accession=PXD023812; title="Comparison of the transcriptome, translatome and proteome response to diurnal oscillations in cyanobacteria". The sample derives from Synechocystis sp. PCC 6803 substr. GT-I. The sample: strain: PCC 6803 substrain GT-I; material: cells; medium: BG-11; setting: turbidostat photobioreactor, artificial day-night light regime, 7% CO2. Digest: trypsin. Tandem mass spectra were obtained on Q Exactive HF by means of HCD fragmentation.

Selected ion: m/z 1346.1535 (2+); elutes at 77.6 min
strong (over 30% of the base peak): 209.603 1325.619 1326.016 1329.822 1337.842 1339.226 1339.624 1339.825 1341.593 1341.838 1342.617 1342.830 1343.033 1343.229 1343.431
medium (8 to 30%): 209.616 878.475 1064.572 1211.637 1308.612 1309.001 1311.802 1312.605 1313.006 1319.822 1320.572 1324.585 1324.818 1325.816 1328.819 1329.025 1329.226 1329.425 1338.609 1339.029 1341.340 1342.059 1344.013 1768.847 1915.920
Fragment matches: 878.475 = y7; 1064.572 = y9; 1211.637 = y10; 1768.847 = y15; 1915.920 = y16
Candidate: TLADFDLFENNEAFSVSNLLFER - tentative, 60% / another sequence or form - tentative, 40%